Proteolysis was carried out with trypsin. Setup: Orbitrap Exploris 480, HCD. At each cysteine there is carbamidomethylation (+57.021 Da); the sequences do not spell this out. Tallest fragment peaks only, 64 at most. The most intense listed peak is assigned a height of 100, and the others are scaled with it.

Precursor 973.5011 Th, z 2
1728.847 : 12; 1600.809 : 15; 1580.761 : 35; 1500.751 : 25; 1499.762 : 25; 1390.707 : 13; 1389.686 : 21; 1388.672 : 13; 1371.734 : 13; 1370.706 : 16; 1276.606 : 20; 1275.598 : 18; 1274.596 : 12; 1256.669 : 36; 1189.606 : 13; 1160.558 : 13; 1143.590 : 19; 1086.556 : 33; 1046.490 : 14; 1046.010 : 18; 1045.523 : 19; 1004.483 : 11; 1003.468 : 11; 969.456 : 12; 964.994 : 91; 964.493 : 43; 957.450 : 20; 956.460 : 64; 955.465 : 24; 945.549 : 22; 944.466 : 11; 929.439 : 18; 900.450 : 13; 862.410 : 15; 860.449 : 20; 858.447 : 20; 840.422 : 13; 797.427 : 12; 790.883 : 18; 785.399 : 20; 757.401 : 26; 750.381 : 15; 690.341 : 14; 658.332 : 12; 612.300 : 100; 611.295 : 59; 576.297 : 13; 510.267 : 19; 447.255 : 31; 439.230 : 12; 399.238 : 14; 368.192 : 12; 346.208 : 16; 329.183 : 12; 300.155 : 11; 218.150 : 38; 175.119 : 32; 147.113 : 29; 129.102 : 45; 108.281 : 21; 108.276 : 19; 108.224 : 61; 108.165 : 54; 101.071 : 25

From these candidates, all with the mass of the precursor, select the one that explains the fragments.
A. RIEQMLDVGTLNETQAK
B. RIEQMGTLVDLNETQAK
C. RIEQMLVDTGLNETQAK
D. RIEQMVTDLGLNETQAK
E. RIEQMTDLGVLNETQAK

Option D.

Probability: 99%
Annotated peaks: 147.113 y1 +K, 218.150 y2 +A, 346.208 y3 +Q, 447.255 y4 +T, 576.297 y5 +E, 690.341 y6 +N, 860.449 y8 +GL, 1189.606 y11 +TDL, 399.238 b3 +RIE, 658.332 b5 +QM, 757.401 b6 +V, 858.447 b7 +T, 1086.556 b9 +DL, 1143.590 b10 +G, 1256.669 b11 +L, 1370.706 b12 +N, 1499.762 b13 +E, 750.381 b13++, 1600.809 b14 +T, 1728.847 b15 +Q, 900.450 b16++ +A, 129.102 y1-H2O, 329.183 y3-NH3, 510.267 b4-NH3, 955.465 b8-H2O, 956.460 b8-NH3, 964.493 prec-H2O++, 964.994 prec-NH3++, 101.071 Imm-Q